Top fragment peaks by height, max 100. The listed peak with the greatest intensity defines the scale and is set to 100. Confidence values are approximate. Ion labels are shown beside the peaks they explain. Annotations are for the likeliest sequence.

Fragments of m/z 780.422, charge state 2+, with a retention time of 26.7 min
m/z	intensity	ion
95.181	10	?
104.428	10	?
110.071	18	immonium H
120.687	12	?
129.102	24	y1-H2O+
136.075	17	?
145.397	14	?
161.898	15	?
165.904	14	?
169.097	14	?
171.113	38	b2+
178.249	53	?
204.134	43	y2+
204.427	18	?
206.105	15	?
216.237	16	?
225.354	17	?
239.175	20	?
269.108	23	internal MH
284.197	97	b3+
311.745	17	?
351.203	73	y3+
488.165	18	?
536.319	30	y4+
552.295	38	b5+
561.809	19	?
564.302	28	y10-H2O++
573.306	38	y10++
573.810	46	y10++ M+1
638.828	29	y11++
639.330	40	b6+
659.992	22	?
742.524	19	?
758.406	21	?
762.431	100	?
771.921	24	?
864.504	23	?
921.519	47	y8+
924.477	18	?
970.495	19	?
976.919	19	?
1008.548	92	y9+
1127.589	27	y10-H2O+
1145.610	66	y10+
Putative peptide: VALMHSGNLTK[+57.0215]FGK
Match probability: 0.90
Chemical formula: C69H114N20O19S
Theoretical neutral mass: 1558.8290 Da
Matched intensity: 59%

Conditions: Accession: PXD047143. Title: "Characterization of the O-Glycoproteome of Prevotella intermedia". The sample is from Prevotella intermedia ATCC 25611 = DSM 20706. Conditions of this sample: strain: ATCC 25611. Protease used: trypsin. Which instrument? Orbitrap Fusion Lumos.